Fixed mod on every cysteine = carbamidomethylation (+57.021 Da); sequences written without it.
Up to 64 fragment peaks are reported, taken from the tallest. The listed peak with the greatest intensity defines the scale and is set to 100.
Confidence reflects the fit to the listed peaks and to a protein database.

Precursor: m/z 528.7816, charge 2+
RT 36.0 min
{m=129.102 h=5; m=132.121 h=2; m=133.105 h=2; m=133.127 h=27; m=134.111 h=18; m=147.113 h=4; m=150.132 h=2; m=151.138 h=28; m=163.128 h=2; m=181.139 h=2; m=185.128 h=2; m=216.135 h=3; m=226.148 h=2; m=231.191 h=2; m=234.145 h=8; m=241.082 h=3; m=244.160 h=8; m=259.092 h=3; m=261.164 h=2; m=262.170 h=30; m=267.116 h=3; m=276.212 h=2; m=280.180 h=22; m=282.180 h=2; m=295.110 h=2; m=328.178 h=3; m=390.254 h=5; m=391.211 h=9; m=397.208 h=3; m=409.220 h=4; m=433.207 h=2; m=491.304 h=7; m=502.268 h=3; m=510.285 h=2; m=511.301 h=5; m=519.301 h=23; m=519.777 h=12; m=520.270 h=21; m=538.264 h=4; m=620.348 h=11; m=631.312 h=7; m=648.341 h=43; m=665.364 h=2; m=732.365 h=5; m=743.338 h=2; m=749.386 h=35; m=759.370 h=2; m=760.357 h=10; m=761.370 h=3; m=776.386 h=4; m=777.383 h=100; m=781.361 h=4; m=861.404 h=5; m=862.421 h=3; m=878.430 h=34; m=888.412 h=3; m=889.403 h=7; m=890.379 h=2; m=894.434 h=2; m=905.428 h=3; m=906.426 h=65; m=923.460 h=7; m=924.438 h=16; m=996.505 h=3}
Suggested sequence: R[Label:13C(6)]INEEEEK[Label:2H(4)]
Estimated probability: 0.99
Next best: none
Mass error: -0.6 ppm
Bond coverage: 7 of 7
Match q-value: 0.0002
Organism: Homo sapiens
Observed mass: 1055.549 Da
Ion assignments: 133.127 (y1-H2O) | 134.111 (y1-NH3) | 151.138 (y1) | 241.082 (int(EE-H2O)) | 259.092 (int(EE)) | 262.170 (y2-H2O) | 276.212 (b2) | 280.180 (y2) | 390.254 (b3) | 391.211 (y3-H2O) | 409.220 (y3) | 491.304 (a4) | 502.268 (b4-NH3) | 519.301 (b4) | 519.777 (p-H2O²⁺) | 520.270 (p-NH3²⁺) | 538.264 (y4) | 620.348 (a5) | 631.312 (b5-NH3) | 648.341 (b5) | 749.386 (a6) | 759.370 (b6-H2O) | 760.357 (b6-NH3) | 777.383 (b6) | 878.430 (a7) | 888.412 (b7-H2O) | 889.403 (b7-NH3) | 894.434 (y7) | 906.426 (b7)

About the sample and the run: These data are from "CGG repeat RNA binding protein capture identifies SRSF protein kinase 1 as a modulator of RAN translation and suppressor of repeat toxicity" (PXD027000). The sample analysed here came from Homo sapiens. The sample: strain: HEK293T; material: cells; extract: FLAG pull-down of PP7-tagged RNA. The protease used was trypsin. Peptides were fragmented with HCD and the spectra were recorded on Orbitrap Fusion.